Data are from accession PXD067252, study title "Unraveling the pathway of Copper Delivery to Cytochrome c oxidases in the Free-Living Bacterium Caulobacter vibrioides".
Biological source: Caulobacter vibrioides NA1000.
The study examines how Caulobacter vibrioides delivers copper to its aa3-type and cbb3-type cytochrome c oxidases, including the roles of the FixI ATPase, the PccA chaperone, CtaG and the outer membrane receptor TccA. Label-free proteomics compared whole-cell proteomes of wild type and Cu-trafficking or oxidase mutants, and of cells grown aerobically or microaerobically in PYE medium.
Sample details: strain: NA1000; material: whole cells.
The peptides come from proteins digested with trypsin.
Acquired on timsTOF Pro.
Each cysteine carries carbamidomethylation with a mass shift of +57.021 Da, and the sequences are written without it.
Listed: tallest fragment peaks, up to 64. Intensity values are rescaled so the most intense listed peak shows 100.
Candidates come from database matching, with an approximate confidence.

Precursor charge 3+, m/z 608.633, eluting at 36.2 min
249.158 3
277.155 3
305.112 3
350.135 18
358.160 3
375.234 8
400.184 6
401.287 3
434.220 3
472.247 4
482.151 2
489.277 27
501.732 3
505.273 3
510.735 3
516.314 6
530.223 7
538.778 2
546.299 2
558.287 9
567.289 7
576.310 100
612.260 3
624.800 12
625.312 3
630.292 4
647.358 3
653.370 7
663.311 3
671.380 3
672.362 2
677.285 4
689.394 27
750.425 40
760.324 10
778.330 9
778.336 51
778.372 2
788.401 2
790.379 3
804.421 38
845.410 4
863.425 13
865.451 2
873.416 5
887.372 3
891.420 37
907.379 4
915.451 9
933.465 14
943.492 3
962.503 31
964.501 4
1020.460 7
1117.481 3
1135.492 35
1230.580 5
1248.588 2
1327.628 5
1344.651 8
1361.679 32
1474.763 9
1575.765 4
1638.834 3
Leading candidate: TFREEDLEDLSNSIR - 0.99
Modifications: none
Molecular formula: C76H122N22O30
Calculated monoisotopic mass: 1822.8697 Da
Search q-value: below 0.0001
Neutral mass: 1822.877 Da
Residues whose order the peaks leave open: T1-F2, R3-E5, S13-R15
Fragment matches:
249.158 3 unknown
277.155 3 unknown
305.112 3 unknown
350.135 18 unknown
358.160 3 internal-EDL
375.234 8 y3
400.184 6 unknown
401.287 3 unknown
434.220 3 unknown
472.247 4 y4-NH3
482.151 2 unknown
489.277 27 y4
501.732 3 b8-H2O²⁺
505.273 3 unknown
510.735 3 b8²⁺
516.314 6 unknown
530.223 7 internal-REED
538.778 2 unknown
546.299 2 unknown
558.287 9 unknown
567.289 7 unknown
576.310 100 y5
612.260 3 unknown
624.800 12 unknown
625.312 3 unknown
630.292 4 unknown
647.358 3 unknown
653.370 7 unknown
663.311 3 b5
671.380 3 y6-H2O
672.362 2 y6-NH3
677.285 4 unknown
689.394 27 y6
750.425 40 unknown
760.324 10 b6-H2O
778.330 9 unknown
778.336 51 b6
778.372 2 unknown
788.401 2 unknown
790.379 3 unknown
804.421 38 y7
845.410 4 unknown
863.425 13 a7
865.451 2 unknown
873.416 5 b7-H2O
887.372 3 unknown
891.420 37 b7
907.379 4 unknown
915.451 9 y8-H2O
933.465 14 y8
943.492 3 unknown
962.503 31 unknown
964.501 4 unknown
1020.460 7 b8
1117.481 3 b9-H2O
1135.492 35 b9
1230.580 5 unknown
1248.588 2 unknown
1327.628 5 unknown
1344.651 8 unknown
1361.679 32 unknown
1474.763 9 unknown
1575.765 4 y13
1638.834 3 unknown
Likely interfering peptide: GEYIIDGNPDPHDILR (3+, m/z 608.63): b3 at 350.135, y3 at 401.287, y4 at 516.314, y5 at 653.370, y6 at 750.425, y7 at 865.451, y8 at 962.503, y12 at 1361.679, y13 at 1474.763